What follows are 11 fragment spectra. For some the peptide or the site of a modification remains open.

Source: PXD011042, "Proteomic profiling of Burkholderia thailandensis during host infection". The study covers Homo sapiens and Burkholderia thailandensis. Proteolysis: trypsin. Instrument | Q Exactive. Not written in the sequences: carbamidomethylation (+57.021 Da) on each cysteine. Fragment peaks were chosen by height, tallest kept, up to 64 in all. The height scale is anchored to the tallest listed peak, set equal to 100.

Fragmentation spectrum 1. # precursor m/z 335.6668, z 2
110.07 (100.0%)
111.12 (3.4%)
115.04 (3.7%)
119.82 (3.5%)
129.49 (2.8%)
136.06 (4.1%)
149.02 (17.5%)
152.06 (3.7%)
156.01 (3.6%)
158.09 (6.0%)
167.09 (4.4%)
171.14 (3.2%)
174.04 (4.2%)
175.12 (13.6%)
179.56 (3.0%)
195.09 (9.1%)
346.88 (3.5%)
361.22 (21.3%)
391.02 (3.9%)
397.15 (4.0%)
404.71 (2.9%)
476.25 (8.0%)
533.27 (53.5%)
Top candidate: unassigned
Neutral mass: 669.319 Da

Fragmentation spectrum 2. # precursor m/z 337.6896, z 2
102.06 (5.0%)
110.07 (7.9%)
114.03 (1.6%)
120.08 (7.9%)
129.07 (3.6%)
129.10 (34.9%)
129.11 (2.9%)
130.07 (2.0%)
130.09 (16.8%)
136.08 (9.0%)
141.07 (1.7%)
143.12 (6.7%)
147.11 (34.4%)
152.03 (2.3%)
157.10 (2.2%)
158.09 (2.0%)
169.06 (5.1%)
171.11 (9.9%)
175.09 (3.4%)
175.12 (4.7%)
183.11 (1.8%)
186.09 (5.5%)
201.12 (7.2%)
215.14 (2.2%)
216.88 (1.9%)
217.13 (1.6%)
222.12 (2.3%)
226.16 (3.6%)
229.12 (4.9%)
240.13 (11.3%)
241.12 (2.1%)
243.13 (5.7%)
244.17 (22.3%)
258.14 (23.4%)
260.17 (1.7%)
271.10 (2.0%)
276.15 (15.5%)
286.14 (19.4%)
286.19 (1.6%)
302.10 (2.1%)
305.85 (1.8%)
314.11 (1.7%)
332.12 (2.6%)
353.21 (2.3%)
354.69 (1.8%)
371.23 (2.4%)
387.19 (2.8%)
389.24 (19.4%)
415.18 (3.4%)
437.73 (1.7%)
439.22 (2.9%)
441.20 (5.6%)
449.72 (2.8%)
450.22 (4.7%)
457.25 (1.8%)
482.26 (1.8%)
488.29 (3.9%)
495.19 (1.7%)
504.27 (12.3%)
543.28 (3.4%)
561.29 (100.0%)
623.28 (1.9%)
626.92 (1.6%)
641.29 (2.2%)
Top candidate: unassigned
Neutral mass: 673.365 Da

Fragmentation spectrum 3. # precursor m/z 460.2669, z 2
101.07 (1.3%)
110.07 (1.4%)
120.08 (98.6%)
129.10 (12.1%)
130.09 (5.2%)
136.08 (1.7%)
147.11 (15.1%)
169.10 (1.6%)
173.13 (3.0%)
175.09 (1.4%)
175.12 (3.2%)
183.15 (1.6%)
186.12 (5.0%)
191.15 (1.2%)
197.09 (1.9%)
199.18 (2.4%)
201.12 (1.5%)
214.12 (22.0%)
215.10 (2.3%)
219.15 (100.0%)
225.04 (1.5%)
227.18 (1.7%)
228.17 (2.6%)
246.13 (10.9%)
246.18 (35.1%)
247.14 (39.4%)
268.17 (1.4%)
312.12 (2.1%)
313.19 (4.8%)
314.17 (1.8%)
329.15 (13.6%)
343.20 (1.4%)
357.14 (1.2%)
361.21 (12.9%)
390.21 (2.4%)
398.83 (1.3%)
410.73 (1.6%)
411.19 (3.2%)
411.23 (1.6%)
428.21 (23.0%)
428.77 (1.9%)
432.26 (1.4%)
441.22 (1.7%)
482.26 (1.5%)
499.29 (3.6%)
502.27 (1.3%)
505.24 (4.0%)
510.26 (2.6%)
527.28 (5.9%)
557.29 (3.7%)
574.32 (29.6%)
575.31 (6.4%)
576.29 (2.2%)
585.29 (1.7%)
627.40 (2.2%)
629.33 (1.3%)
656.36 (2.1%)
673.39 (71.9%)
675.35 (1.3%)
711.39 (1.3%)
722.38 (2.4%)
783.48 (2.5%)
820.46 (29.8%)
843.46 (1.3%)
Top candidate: VFVNVDVK (strong, 90%)
Formula: C43H70N10O12 | Explained intensity: 84% | Species: Burkholderia thailandensis | Neutral mass: 918.519 Da | Order not fixed by the main ion series: N4-V5
Labelled peaks:
a2: 219.15
immonium F: 120.08
y6: 673.39
b2: 247.14
y2: 246.18
y7: 820.46
y5: 574.32
internal-VNVD: 428.21
internal-VN: 214.12
y1: 147.11
internal-NVD: 329.15
y3: 361.21
y1-H2O: 129.10
y1-NH3: 130.09
internal-VN-CO: 186.12
internal-VNV: 313.19
y2-H2O: 228.17
internal-VD: 215.10
y6-NH3: 656.36
internal-VDV: 314.17
y7²⁺ 13C: 411.23
y7²⁺: 410.73
y3-H2O: 343.20

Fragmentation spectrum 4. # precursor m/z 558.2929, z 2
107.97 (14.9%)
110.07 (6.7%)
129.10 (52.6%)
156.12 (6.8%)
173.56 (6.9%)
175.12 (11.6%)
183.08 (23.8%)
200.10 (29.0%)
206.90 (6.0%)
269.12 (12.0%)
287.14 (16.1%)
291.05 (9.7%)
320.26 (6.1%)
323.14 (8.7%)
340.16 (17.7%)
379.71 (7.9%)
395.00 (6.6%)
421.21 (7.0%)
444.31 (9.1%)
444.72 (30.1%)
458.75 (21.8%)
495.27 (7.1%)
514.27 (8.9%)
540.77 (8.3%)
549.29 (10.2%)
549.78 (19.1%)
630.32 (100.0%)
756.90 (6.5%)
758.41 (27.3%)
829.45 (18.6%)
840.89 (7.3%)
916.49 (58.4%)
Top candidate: AQSAKPEQTR (strong, 90%)
Formula: C45H78N16O17 | Explained intensity: 66% | Species: Burkholderia thailandensis | Neutral mass: 1114.571 Da | Order not fixed by the main ion series: A1-Q2, P6-T9
Labelled peaks:
y5: 630.32
y8: 916.49
b2: 200.10
y6: 758.41
b2-NH3: 183.08
y8²⁺: 458.75
p-NH3²⁺: 549.78
y7: 829.45
b4-H2O: 340.16
b3: 287.14
b3-H2O: 269.12
y1: 175.12
p-H2O²⁺: 549.29
y9-NH3²⁺: 514.27
y6²⁺: 379.71

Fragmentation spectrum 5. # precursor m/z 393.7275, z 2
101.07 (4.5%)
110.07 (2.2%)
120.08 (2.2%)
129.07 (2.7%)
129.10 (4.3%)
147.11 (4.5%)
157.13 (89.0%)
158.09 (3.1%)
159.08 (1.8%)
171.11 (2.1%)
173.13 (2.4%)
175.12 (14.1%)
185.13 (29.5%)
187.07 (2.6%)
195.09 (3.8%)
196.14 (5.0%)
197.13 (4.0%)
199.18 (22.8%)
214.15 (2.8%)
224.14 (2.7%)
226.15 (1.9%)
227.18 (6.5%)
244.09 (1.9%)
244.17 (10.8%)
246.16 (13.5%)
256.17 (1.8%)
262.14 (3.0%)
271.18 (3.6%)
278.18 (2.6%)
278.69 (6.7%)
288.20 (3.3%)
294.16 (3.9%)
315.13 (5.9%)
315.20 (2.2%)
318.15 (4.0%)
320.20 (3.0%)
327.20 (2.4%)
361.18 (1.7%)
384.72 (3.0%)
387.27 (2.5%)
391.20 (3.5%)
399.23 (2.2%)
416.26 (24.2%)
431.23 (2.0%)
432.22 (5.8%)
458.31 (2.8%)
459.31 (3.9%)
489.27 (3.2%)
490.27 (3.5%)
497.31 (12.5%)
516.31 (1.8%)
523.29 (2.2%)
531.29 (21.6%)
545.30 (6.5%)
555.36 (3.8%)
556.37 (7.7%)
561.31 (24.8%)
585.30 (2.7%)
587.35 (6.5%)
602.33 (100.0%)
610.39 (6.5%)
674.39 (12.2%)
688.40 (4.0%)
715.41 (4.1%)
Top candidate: ALADQIR (strong, 95%)
Formula: C33H59N11O11 | Explained intensity: 57% | Species: Burkholderia thailandensis | Neutral mass: 785.440 Da | Order not fixed by the main ion series: none
Labelled peaks:
y5: 602.33
a2: 157.13
b2: 185.13
y3: 416.26
y4: 531.29
y1: 175.12
internal-ADQ: 315.13
immonium Q: 101.07
y6: 715.41
y2-NH3: 271.18
y2: 288.20
y1-NH3: 158.09
p-H2O²⁺: 384.72
y5-NH3: 585.30
internal-AD: 187.07
y3-NH3: 399.23
internal-DQ: 244.09
internal-AD-CO: 159.08
b3: 256.17

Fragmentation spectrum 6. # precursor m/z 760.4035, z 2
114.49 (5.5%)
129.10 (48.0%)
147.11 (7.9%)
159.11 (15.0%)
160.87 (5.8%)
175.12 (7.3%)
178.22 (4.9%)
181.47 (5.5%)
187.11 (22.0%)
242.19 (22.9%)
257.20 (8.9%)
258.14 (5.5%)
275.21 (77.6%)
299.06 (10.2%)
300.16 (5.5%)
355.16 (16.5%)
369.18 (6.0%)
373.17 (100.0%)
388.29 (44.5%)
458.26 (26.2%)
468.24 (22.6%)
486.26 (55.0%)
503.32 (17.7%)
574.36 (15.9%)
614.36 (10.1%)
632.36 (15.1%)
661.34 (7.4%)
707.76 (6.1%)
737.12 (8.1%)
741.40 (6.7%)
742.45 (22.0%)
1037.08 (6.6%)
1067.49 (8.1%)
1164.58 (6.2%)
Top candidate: no peptide assigned
Neutral mass: 1518.792 Da

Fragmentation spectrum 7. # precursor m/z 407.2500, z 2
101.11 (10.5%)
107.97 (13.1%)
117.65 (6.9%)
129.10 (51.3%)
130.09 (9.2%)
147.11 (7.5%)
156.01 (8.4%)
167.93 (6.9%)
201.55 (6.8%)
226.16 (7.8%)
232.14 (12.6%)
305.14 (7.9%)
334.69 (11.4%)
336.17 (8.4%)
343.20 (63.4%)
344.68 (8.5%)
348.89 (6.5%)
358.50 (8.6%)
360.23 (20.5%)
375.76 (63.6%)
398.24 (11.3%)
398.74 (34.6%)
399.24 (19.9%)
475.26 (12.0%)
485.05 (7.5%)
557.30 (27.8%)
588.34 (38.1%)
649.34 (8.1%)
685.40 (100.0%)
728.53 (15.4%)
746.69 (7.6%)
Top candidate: KPLDGRK (strong, 95%)
Formula: C35H64N12O10 | Explained intensity: 61% | Neutral mass: 812.485 Da | Order not fixed by the main ion series: G5-R6
Labelled peaks:
y6: 685.40
y6²⁺: 343.20
y1-H2O: 129.10
y5: 588.34
p-NH3²⁺: 398.74
y3: 360.23
y4: 475.26
y6-NH3²⁺: 334.69
p-H2O²⁺: 398.24
a1: 101.11
y1-NH3: 130.09
b2: 226.16
y1: 147.11

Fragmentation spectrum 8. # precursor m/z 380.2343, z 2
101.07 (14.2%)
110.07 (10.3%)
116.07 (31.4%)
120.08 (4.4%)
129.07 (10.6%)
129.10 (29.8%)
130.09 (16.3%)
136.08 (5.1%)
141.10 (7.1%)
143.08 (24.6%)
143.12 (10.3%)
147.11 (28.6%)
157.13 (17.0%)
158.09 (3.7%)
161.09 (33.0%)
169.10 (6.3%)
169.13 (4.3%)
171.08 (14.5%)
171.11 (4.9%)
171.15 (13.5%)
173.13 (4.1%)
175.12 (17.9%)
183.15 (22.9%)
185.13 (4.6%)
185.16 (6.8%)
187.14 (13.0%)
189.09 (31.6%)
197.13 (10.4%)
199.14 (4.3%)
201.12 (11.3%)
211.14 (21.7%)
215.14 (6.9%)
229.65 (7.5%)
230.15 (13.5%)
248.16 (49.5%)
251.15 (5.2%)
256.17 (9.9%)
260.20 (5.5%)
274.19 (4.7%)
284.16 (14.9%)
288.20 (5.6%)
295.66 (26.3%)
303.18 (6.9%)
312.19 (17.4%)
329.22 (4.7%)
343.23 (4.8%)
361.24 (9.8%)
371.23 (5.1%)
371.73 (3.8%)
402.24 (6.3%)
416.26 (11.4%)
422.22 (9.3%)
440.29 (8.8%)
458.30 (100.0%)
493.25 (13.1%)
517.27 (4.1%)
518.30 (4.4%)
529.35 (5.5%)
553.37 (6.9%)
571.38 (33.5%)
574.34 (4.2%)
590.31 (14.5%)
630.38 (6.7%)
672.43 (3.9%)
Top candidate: STIPLTK (strong, 95%)
Formula: C34H62N8O11 | Explained intensity: 57% | Species: Burkholderia thailandensis | Neutral mass: 758.454 Da | Order not fixed by the main ion series: none
Labelled peaks:
y4: 458.30
y2: 248.16
y5: 571.38
a2: 161.09
b2: 189.09
y1-H2O: 129.10
y1: 147.11
internal-IP-CO: 183.15
internal-IP: 211.14
internal-TIP: 312.19
y1-NH3: 130.09
b3-H2O: 284.16
b2-H2O: 171.08
y2-H2O: 230.15
internal-TI-CO: 187.14
internal-TI-H2O: 197.13
y3: 361.24
y4-H2O: 440.29
y4²⁺: 229.65
y5-H2O: 553.37
internal-TI: 215.14
y3-H2O: 343.23
y6: 672.43

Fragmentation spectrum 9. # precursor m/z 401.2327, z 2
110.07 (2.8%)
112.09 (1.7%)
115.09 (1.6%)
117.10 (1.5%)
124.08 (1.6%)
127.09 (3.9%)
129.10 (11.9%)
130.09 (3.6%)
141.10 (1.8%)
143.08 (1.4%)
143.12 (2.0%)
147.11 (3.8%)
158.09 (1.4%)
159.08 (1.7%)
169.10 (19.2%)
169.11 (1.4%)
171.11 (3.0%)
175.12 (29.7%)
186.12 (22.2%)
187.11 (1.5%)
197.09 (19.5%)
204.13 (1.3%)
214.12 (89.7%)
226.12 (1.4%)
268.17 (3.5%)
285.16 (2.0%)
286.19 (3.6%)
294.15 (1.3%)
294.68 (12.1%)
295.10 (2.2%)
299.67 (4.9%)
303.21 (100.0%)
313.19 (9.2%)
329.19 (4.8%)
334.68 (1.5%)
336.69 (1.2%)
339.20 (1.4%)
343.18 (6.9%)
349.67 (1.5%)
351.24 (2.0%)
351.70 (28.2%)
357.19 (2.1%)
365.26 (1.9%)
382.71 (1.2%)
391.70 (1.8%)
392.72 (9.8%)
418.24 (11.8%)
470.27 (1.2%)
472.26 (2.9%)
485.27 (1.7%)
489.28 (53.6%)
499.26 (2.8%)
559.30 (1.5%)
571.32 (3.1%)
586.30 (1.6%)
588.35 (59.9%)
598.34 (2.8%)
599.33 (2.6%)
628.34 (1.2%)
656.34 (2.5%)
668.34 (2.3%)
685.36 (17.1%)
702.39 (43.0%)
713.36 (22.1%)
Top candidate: VNVADKR (strong, 95%)
Formula: C33H60N12O11 | Explained intensity: 79% | Species: Burkholderia thailandensis | Neutral mass: 800.451 Da | Order not fixed by the main ion series: none
Labelled peaks:
y2: 303.21
b2: 214.12
y5: 588.35
y4: 489.28
y6: 702.39
y1: 175.12
y6²⁺: 351.70
a2: 186.12
b2-NH3: 197.09
y6-NH3: 685.36
y5²⁺: 294.68
y3: 418.24
p-NH3²⁺: 392.72
b3: 313.19
y6-NH3²⁺: 343.18
y2-NH3: 286.19
y5-NH3: 571.32
internal-VA: 171.11
internal-VA-CO: 143.12
immonium R-NH3: 112.09
y1-NH3: 158.09

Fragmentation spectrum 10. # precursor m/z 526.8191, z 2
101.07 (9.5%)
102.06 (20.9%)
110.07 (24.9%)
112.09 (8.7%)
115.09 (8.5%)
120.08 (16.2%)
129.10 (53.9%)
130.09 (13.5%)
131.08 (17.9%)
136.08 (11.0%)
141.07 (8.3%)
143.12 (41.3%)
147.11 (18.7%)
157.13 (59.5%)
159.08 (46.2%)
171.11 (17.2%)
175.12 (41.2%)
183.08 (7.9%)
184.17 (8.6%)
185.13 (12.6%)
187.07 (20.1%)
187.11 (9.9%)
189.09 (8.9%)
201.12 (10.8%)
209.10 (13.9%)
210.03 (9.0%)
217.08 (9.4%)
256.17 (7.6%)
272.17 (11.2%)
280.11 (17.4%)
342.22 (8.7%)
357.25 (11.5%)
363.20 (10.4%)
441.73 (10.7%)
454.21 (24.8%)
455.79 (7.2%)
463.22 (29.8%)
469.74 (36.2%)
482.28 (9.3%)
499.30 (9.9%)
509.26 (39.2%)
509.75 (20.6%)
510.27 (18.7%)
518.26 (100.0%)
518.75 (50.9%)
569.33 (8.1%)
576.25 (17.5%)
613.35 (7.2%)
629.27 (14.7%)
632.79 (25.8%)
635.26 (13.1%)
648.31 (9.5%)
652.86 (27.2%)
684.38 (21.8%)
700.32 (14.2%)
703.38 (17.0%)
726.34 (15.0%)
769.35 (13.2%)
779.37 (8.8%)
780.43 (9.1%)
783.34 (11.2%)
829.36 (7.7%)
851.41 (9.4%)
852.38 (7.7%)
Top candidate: none found
Neutral mass: 1051.624 Da

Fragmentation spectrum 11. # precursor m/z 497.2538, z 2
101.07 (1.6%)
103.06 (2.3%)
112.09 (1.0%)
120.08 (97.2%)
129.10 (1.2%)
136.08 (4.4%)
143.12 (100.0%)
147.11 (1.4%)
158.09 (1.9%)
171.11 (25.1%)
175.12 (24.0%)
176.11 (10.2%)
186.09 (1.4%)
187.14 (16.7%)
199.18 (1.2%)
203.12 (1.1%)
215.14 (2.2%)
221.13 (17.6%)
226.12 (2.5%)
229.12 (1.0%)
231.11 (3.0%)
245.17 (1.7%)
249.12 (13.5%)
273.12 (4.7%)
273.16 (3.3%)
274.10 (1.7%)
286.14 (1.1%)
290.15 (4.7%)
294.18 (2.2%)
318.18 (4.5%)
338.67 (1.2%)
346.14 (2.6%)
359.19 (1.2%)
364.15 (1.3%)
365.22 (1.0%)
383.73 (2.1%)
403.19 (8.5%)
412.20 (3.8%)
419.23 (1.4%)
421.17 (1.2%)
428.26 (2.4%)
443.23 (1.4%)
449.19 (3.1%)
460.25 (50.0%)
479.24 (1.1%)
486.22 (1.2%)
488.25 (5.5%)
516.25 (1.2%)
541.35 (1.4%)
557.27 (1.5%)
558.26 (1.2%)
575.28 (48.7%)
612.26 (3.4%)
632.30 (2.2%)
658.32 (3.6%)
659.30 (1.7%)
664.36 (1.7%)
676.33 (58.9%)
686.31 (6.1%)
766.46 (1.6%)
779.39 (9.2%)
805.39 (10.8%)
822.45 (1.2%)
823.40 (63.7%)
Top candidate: GIFTDGIDR (strong, 95%)
Formula: C43H68N12O15 | Explained intensity: 86% | Species: Burkholderia thailandensis | Neutral mass: 992.493 Da | Order not fixed by the main ion series: G1-I2, G6-I7
Labelled peaks:
a2: 143.12
immonium F: 120.08
y7: 823.40
y6: 676.33
y4: 460.25
y5: 575.28
b2: 171.11
y1: 175.12
internal-FT-CO: 221.13
internal-FT: 249.12
y7-H2O: 805.39
y7-H2O²⁺: 403.19
p-H2O²⁺: 488.25
y2: 290.15
y2-NH3: 273.12
b3: 318.18
y7²⁺: 412.20
y6-H2O: 658.32
internal-FT-H2O: 231.11
internal-FTD-H2O: 346.14
y1-NH3: 158.09
y6-NH3: 659.30
internal-TDG: 274.10
y5-H2O: 557.27
b4: 419.23
y4-NH3: 443.23
internal-FTD: 364.15
b5-H2O: 516.25
internal-FTDG: 421.17
y5-NH3: 558.26
y6²⁺: 338.67
internal-DGI: 286.14
immonium R-NH3: 112.09
internal-ID: 229.12